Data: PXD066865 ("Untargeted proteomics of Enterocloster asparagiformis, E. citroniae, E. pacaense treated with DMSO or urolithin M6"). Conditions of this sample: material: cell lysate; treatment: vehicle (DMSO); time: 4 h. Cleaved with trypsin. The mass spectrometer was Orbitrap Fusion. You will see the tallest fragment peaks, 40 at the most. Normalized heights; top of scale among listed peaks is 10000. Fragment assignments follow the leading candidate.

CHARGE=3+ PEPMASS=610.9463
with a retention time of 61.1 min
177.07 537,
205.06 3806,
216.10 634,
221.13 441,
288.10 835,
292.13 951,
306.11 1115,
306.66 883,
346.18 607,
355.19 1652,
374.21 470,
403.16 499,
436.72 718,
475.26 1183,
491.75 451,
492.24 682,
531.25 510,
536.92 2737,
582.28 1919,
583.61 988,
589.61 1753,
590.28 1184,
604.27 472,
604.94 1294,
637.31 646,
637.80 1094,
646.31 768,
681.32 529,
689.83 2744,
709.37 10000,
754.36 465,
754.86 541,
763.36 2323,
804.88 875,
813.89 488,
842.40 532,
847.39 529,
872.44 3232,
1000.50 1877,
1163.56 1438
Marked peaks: y3 +QAR = 374.21 | y4 +T = 475.26 | y5++ +H = 306.66 | y6 +P = 709.37 | y6++ = 355.19 | y7 +Y = 872.44 | y7++ = 436.72 | y8 +Q = 1000.50 | y9 +Y = 1163.56 | y9++ = 582.28 | y10++ +Q = 646.31 | y11++ +S = 689.83 | y12++ +F = 763.36 | y13++ +T = 813.89 | y14++ +G = 842.40 | b2 +M(+15.99)G = 205.06 | b3 +T = 306.11 | y6-H2O++ = 346.18 | y8-H2O++ = 491.75 | y8-NH3++ = 492.24 | y10-H2O++ = 637.31 | y10-NH3++ = 637.80 | y11-NH3++ = 681.32 | y12-H2O++ = 754.36 | y13-H2O++ = 804.88 | b3-H2O = 288.10 | b6-CH4SO = 604.27 | a2 = 177.07 | prec-CH4SO+++ = 589.61 | prec-H2O+++ = 604.94 | SQ internal = 216.10 | QY internal = 292.13 | y12-H2O++ 13C = 754.86
Top hit: M(+15.99)GTFSQYQYPHTQAR [99%]
Modifications: oxidation on M1
Molecular formula: C80H115N23O25S
Bond coverage: 12 of 14
Observed mass: 1829.817 Da